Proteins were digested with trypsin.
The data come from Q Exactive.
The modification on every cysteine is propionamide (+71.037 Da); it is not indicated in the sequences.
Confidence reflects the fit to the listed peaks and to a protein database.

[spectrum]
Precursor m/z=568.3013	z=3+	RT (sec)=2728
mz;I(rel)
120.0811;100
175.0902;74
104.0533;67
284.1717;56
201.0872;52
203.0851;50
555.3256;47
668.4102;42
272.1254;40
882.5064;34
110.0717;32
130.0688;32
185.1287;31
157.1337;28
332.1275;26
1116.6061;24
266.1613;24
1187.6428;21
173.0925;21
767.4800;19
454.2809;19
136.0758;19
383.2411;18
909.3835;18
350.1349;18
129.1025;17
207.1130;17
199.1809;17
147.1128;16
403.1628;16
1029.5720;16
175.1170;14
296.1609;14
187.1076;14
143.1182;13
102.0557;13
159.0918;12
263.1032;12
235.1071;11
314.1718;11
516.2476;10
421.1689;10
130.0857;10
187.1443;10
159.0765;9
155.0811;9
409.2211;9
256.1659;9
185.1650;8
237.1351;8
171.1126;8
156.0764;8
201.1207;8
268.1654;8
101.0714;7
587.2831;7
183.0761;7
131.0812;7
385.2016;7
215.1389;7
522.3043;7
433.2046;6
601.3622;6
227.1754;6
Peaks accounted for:
immonium E: 102.0557
immonium M: 104.0533
immonium H: 110.0717
immonium F: 120.0811
y1-H2O: 129.1025
y1-NH3: 130.0857
int. AS-CO: 131.0812
int. AV-CO: 143.1182
y1: 147.1128
int. TA-H2O: 155.0811
int. AL-CO: 157.1337
int. AS: 159.0765
int. AV: 171.1126
int. TA: 173.0925
a2: 175.0902
int. AE-H2O: 183.0761
int. AL: 185.1287
int. LT-CO: 187.1443
int. AE: 201.0872
b2: 203.0851
int. SF-CO: 207.1130
int. LT: 215.1389
int. SF: 235.1071
int. VH: 237.1351
int. ALA: 256.1659
int. FD: 263.1032
y2-H2O: 266.1613
int. AEA: 272.1254
y2: 284.1717
int. EAL-H2O: 296.1609
int. EAL: 314.1718
b3: 332.1275
int. SFD: 350.1349
y3: 383.2411
b4: 403.1628
int. TAVH: 409.2211
int. ASFD: 421.1689
y4: 454.2809
b5: 516.2476
y5: 555.3256
b6: 587.2831
y6: 668.4102
y7: 767.4800
y8: 882.5064
y9: 1029.5720
y10: 1116.6061
y11: 1187.6428
Best hit: MAEALASFDVLTAVHK, almost certain, 99%
Calculated mass: 1701.8760 Da
Precursor error: +3.6 ppm
Bonds covered: 14 of 15
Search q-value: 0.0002
Precursor neutral mass: 1701.882 Da
Order not shown by the fragments: M1-A2